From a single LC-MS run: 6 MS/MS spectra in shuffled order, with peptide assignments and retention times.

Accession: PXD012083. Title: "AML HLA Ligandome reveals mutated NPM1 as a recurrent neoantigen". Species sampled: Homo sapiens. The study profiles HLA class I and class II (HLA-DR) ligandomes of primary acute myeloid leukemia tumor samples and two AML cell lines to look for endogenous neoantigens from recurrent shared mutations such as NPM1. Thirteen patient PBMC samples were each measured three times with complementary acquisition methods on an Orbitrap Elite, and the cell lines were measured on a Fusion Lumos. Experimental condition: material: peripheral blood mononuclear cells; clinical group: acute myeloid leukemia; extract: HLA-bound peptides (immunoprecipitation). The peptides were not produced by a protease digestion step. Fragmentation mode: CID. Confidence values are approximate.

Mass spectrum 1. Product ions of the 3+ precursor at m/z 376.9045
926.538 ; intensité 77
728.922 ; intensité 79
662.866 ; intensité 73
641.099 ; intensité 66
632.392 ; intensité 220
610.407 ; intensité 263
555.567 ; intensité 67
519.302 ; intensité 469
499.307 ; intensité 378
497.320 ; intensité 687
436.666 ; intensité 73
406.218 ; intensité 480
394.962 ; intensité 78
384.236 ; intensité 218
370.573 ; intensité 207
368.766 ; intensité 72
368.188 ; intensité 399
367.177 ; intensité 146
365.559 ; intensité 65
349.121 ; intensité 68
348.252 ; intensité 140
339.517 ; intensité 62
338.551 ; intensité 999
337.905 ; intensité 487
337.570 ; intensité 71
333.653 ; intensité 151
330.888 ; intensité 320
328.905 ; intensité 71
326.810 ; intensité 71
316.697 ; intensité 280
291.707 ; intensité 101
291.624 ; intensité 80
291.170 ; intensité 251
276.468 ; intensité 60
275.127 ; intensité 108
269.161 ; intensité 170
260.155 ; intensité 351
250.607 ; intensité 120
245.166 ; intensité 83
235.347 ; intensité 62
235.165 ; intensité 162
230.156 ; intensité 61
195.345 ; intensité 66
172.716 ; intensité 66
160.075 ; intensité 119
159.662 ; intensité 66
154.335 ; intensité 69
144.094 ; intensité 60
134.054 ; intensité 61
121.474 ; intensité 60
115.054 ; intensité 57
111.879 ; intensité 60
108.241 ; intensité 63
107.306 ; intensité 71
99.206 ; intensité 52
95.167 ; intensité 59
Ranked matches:
  NRLLLLHHL (very high, 99%)
Fragment assignments: 260.155 y4++, 269.161 y2, 316.697 y5++, 384.236 b3, 406.218 y3, 497.320 b4, 499.307 b8++, 519.302 y4, 610.407 b5, 632.392 y5
Retention time: 84.4 min

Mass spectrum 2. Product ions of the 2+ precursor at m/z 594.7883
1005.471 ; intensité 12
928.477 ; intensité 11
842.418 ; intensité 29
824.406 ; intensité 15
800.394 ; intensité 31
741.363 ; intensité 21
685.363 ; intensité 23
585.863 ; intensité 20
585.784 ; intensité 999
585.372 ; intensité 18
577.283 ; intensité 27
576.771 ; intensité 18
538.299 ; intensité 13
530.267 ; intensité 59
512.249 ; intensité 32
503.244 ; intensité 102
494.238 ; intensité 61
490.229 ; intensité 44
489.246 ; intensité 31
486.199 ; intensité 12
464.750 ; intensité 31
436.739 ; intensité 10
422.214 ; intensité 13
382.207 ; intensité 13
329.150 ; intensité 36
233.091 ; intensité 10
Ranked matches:
  EMKDRVTYF (very high, 99%)
Fragment assignments: 329.150 y2, 464.750 y7++, 486.199 b4-H2O, 503.244 b8-H2O++, 512.249 b8++, 530.267 y8++, 585.784 parent-H2O++, 685.363 y5, 741.363 b6-H2O, 800.394 y6, 842.418 b7-H2O, 928.477 y7, 1005.471 b8-H2O
Retention time: 72.1 min

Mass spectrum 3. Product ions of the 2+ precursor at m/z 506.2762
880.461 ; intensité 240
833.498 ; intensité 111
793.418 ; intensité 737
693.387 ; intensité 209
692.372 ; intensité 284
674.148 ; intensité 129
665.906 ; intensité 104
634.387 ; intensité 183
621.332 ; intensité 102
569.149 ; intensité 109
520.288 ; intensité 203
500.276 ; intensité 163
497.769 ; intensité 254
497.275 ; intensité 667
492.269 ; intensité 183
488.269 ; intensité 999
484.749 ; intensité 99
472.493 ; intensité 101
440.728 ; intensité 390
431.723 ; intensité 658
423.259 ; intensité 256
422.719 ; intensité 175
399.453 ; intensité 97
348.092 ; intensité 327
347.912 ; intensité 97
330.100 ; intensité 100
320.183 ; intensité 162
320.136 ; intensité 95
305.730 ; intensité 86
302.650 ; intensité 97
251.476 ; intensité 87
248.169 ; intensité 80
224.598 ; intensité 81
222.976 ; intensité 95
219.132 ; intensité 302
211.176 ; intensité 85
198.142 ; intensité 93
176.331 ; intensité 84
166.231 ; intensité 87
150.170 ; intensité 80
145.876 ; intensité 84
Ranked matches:
  SRLYTATSL (very high, 99%)
Fragment assignments: 219.132 y2, 320.183 y3, 431.723 b8-H2O++, 440.728 b8++, 492.269 y5, 497.275 parent-H2O++, 497.769 parent-NH3++, 520.288 b4, 621.332 b5, 692.372 b6, 793.418 b7, 880.461 b8
Retention time: 75.4 min

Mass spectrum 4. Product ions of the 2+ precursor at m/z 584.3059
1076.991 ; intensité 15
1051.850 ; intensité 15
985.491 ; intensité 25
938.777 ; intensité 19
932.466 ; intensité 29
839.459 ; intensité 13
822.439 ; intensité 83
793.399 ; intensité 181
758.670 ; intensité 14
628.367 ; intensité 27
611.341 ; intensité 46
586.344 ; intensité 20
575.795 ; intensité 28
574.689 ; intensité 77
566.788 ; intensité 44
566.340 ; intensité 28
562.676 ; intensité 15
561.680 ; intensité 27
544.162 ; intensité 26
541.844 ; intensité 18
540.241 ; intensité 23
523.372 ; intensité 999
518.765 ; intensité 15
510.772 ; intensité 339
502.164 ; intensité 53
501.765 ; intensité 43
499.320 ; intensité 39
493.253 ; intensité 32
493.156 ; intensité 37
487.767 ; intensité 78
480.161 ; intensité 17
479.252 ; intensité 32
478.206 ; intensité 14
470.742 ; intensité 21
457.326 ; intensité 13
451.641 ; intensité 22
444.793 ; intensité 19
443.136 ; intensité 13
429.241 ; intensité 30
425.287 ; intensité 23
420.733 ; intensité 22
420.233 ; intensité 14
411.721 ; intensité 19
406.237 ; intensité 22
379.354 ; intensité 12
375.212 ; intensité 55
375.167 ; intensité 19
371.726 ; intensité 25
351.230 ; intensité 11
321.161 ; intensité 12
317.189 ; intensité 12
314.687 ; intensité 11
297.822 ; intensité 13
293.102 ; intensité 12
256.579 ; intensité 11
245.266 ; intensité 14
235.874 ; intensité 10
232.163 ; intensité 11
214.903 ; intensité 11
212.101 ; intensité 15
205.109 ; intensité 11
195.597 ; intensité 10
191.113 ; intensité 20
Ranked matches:
  AFRPRPNYF (high, 95%)
Fragment assignments: 314.687 b5++, 375.167 internal-PNY, 375.212 b3, 411.721 b7-NH3++, 420.233 b7++, 493.253 b8-NH3++, 501.765 b8++, 540.241 y4, 575.795 parent-NH3++, 611.341 b5-NH3, 628.367 b5, 793.399 y6, 822.439 b7-NH3, 839.459 b7, 932.466 y7-NH3, 985.491 b8-NH3
Retention time: 73.5 min

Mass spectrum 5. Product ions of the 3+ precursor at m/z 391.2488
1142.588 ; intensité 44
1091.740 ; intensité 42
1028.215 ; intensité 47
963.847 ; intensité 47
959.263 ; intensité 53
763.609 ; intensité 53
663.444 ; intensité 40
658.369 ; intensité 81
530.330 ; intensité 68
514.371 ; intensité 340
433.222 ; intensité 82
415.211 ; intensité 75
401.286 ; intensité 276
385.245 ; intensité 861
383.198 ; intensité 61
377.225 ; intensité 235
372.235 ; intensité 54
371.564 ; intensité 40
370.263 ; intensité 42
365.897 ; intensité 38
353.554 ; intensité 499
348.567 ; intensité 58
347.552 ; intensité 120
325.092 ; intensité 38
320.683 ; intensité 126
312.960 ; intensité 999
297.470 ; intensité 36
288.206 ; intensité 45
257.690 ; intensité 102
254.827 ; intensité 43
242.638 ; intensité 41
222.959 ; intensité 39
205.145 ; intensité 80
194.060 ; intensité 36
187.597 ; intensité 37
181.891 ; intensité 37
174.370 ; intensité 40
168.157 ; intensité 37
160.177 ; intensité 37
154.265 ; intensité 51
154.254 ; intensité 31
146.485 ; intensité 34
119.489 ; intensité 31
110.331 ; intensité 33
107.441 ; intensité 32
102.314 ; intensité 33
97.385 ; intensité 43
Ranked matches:
  ERFPKLLRL (high, 95%)
Fragment assignments: 257.690 y4++, 288.206 y2, 320.683 b5-H2O++, 370.263 y6++, 377.225 b6-H2O++, 385.245 parent-H2O+++, 401.286 y3, 415.211 b3-H2O, 433.222 b3, 514.371 y4, 658.369 b5
Retention time: 100.7 min

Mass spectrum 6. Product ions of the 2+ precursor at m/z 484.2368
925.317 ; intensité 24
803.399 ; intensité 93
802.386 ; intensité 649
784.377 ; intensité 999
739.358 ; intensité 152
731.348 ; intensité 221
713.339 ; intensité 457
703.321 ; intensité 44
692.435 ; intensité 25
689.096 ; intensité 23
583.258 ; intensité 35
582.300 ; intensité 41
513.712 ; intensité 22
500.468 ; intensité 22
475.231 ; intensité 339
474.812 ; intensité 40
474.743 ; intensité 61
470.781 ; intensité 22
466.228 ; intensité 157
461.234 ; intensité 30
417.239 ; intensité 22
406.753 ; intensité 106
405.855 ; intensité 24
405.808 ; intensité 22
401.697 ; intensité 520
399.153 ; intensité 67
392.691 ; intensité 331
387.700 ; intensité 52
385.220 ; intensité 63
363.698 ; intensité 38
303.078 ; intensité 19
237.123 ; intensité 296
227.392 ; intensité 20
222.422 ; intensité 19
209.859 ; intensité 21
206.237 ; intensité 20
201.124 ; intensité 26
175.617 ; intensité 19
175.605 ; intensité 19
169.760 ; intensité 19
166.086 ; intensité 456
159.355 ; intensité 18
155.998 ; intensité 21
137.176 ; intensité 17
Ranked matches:
  EVRTGGMAF (very high, 99%)
Fragment assignments: 166.086 y1, 201.124 a2, 237.123 y2, 385.220 b3, 392.691 b8-H2O++, 401.697 b8++, 475.231 parent-H2O++, 582.300 b6-H2O, 583.258 y6, 713.339 b7-H2O, 731.348 b7, 739.358 y7, 784.377 b8-H2O, 802.386 b8
Retention time: 70.9 min